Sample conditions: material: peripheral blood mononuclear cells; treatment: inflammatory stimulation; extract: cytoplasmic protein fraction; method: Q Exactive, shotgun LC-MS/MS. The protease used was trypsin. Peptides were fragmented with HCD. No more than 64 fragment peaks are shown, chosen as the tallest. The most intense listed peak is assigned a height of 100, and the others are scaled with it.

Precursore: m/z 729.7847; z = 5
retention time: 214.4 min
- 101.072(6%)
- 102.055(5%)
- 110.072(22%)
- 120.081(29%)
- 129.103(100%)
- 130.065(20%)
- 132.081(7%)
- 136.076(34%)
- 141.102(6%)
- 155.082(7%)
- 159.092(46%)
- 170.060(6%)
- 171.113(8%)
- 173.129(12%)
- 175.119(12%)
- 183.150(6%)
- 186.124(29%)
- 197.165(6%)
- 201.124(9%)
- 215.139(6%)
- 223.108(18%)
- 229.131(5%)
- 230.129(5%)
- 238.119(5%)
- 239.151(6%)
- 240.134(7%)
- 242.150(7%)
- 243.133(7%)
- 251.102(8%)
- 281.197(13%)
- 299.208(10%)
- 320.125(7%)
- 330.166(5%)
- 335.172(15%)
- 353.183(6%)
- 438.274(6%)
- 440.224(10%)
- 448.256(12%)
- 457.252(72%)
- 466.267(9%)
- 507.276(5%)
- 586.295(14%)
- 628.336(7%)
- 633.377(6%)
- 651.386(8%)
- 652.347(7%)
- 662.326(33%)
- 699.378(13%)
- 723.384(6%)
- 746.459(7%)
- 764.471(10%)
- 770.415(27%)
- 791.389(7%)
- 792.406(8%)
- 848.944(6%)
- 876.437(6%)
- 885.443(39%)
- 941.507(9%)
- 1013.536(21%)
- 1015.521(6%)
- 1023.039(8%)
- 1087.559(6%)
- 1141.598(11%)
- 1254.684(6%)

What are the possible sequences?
{"GKLPGPTLWASYSLEYGKAELEIQKDALEPGQR": "near certain, 99%"}

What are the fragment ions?
101.072 → immonium Q
102.055 → immonium E
136.076 → immonium Y
141.102 → b3-H2O++
155.082 → internal PG
159.092 → immonium W
173.129 → internal SL-CO
175.119 → y1
186.124 → b2
201.124 → internal SL
215.139 → internal TL
223.108 → internal SY-CO
229.131 → y4++
242.150 → internal IQ
243.133 → internal LE
251.102 → internal SY
281.197 → b3-H2O
299.208 → b3
330.166 → internal SLE
353.183 → internal PGPT
440.224 → y4-NH3
457.252 → y4
466.267 → internal PGPTL
507.276 → y9++
586.295 → y5
633.377 → b7-H2O
651.386 → b7
652.347 → internal PGPTLW
699.378 → y6
746.459 → b8-H2O
764.471 → b8
770.415 → y7
792.406 → b15-NH3++
848.944 → y15++
885.443 → y8
941.507 → y17++
1013.536 → y9
1023.039 → y18++
1087.559 → y19++
1141.598 → y10
1254.684 → y11

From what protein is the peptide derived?
Adenine phosphoribosyltransferase (APRT, P07741), residues 90 to 122.

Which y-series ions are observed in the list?
y1, y4, y5, y6, y7, y8, y9, y10, y11, y15, y17, y18 and y19.

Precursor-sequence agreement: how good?
From the calculated m/z, 729.7850, an error of -0.4 ppm follows.

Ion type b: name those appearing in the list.
b2, b3, b7 and b8.